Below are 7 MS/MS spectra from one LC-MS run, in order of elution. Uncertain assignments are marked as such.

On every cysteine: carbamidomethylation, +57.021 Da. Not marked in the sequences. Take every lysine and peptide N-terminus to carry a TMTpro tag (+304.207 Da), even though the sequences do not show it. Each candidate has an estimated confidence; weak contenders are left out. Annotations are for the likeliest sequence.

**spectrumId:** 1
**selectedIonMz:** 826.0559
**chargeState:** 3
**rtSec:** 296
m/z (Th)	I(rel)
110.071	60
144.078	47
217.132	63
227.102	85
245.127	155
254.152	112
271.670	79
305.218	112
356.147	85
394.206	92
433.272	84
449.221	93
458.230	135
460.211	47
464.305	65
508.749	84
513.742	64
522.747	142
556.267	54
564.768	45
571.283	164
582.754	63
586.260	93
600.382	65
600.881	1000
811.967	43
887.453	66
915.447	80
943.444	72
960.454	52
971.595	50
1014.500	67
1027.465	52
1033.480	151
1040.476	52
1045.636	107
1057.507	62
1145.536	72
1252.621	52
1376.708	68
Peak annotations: 571.283 (b7(2+)); 522.747 (b6(2+)); 458.230 (b5(2+)); 449.221 (b5-H2O(2+)); 356.147 (internal EEP); 433.272 (b1); 915.447 (b5); 887.453 (a5); 513.742 (b6-H2O(2+)); 110.071 (imm(H)); 1027.465 (b6-NH3)
Putative peptide: QHESEEPFMPEERCLPR picked at isotope +1
Certainty: very low

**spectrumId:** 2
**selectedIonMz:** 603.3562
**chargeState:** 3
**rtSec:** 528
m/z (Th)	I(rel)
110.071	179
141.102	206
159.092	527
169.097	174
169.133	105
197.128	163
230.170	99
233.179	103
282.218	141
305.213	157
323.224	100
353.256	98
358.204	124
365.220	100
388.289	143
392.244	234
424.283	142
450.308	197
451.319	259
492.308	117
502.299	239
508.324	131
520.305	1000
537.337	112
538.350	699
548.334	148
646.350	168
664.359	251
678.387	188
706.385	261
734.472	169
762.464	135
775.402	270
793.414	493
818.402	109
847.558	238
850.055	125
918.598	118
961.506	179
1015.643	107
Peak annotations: 520.305 (b2); 538.350 (y2); 159.092 (imm(W)); 793.414 (b4); 775.402 (b4-H2O); 706.385 (b3); 451.319 (y1); 502.299 (b2-H2O); 847.558 (y5); 392.244 (b1); 141.102 (internal PA-CO); 678.387 (a3); 961.506 (b6); 169.097 (internal PA); 734.472 (y4); 197.128 (internal LT(-18.01)); 305.213 (intact tag); 424.283 (y5(2+)); 508.324 (y7(2+)); 918.598 (y6); 492.308 (a2); 1015.643 (y7); 169.133 (internal LT(-18.01)-CO); 365.220 (internal PALT(-18.01))
Putative peptide: SQWSPALT(-18.01)ISK
Certainty: high
Mods: dehydration on T8 | Error: -1.2 ppm | Bonds covered: 9 of 10 | Residues the ladder does not order: T8-I9

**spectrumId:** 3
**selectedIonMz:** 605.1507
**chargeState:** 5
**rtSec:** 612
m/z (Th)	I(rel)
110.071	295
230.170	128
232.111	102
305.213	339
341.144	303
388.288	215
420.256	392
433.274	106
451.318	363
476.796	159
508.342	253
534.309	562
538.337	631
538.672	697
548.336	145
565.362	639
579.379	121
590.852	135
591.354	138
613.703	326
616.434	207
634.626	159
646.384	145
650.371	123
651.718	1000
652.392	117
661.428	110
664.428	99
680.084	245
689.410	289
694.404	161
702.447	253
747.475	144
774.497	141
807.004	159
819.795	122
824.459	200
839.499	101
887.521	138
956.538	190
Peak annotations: 651.718 (b12(3+)); 538.672 (b9(3+) M+1); 565.362 (y2); 538.337 (b9(3+)); 534.309 (b7(2+)); 420.256 (b5(2+)); 451.318 (y1); 305.213 (intact tag); 613.703 (b11(3+)); 341.144 (internal PEN); 110.071 (imm(H)); 689.410 (b13(3+)); 702.447 (b4); 824.459 (y4); 476.796 (b6(2+)); 807.004 (b9(2+)); 548.336 (y2-NH3); 774.497 (internal LDLK); 591.354 (b8(2+) M+1); 590.852 (b8(2+)); 433.274 (b1); 839.499 (b5); 664.428 (y3)
Putative peptide: QGIVHLDLKPENIMCVNK picked at isotope +1
Certainty: very high
Mods: only the fixed ones | Bonds covered: 14 of 17 | Source protein: Myosin light chain kinase, smooth muscle (MYLK, Q15746) | Species: Homo sapiens | Residues the ladder does not order: G2-V4, P10-E11

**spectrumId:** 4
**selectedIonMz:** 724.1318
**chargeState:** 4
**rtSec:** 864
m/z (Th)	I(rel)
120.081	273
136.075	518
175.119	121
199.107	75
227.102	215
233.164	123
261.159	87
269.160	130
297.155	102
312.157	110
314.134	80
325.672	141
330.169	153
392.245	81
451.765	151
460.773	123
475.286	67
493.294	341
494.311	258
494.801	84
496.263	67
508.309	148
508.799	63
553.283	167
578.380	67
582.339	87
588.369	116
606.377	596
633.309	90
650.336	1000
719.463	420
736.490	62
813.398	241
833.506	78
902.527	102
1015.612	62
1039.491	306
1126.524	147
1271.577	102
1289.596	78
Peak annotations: 650.336 (y6); 606.377 (b3); 136.075 (imm(Y)); 719.463 (b4); 493.294 (b2); 1039.491 (y9); 120.081 (imm(F)); 813.398 (y7); 227.102 (internal PE); 553.283 (y5); 1126.524 (y10); 325.672 (y6(2+)); 233.164 (internal LF-CO); 175.119 (y1); 588.369 (b3-H2O); 1271.577 (y11-H2O); 297.155 (internal INS(-18.01)); 902.527 (b6); 633.309 (y6-NH3); 261.159 (internal LF); 392.245 (b1); 314.134 (internal SPE); 833.506 (b5); 1289.596 (y11); 199.107 (internal PE-CO); 578.380 (a3); 496.263 (y4); 475.286 (b2-H2O); 1015.612 (b7)
Putative peptide: STLINS(-18.01)LFLTDLYSPEYPGPSHR
Certainty: moderate
Close rivals: STLINSLFLT(-18.01)DLYSPEYPGPSHR - very low
Source protein: Septin-7 (SEPTIN7, Q16181) | Species: Homo sapiens

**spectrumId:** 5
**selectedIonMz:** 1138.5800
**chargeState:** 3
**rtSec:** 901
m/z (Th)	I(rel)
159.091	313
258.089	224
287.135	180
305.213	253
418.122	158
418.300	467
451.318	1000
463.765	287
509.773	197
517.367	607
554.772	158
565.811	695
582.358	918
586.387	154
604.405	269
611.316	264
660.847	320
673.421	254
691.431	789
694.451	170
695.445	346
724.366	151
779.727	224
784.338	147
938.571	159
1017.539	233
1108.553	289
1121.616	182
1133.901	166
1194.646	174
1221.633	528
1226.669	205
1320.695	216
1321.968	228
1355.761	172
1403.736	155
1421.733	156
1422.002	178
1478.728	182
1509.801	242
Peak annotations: 451.318 (y1); 582.358 (y2); 691.431 (b4); 517.367 (b2); 1221.633 (b8); 418.300 (b1); 695.445 (y3); 159.091 (imm(W)); 1108.553 (b7); 604.405 (b3); 673.421 (b4-H2O); 305.213 (intact tag); 258.089 (internal PC); 1320.695 (b9); 1226.669 (y7); 418.122 (internal PCC); 1421.733 (b10); 1403.736 (b10-H2O); 586.387 (b3-H2O)
Putative peptide: LVSSPCCIVTSTYGWTAN(+0.98)MERIMK
Certainty: moderate
Close rivals: LVSSPCCIVTSTYGWTANMERIMK picked at isotope +1 - very low
Source protein: Heat shock protein HSP 90-beta (HSP90AB1, P08238) | Species: Homo sapiens

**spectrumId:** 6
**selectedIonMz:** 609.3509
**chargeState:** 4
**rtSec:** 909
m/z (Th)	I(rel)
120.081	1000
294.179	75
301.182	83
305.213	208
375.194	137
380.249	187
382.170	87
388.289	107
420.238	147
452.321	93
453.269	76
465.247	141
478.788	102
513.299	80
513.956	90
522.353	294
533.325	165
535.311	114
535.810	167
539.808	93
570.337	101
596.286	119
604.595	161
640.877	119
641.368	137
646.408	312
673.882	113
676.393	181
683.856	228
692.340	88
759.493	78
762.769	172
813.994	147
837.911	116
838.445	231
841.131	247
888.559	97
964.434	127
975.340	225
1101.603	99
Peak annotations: 120.081 (imm(F)); 646.408 (b3); 522.353 (y2); 838.445 (y13(2+)); 305.213 (intact tag); 676.393 (y4); 533.325 (b2); 420.238 (b1); 673.882 (y10(2+)); 759.493 (b4); 453.269 (internal PLLE)
Putative peptide: DIILQSNPLLEAFGN(-17.03)AK
Certainty: very low

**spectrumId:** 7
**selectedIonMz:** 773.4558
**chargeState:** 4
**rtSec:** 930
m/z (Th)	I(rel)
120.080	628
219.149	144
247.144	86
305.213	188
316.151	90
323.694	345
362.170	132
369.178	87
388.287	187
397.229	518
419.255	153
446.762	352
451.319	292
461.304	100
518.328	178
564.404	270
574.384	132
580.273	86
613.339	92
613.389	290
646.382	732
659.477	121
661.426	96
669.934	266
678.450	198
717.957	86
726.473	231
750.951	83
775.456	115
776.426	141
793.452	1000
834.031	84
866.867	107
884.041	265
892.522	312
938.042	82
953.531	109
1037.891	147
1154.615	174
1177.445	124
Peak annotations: 793.452 (b4); 646.382 (b3); 120.080 (imm(F)); 892.522 (b5); 451.319 (y1); 613.389 (y5(2+)); 564.404 (y2); 669.934 (y6(2+)); 884.041 (y10(2+)); 726.473 (y7(2+)); 678.450 (y3); 305.213 (intact tag); 518.328 (b2); 1154.615 (b7); 419.255 (b1); 219.149 (internal FV-CO); 776.426 (b4-NH3); 362.170 (internal VFD); 659.477 (internal IIK); 661.426 (y3-NH3); 316.151 (internal VTD); 717.957 (y7-NH3(2+)); 247.144 (internal FV)
Putative peptide: NVQFVFDAVTDVIIKN(+0.98)NLK
Certainty: high
Mods: deamidation on N16 | Error: -0.2 ppm | Bonds covered: 13 of 18 | Residues the ladder does not order: F6-D7, A8-V9, T10-V12, K15-N16

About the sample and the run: Sample from Homo sapiens. The proteins underwent trypsin digestion. Note that the data were acquired on Orbitrap Astral with HCD fragmentation.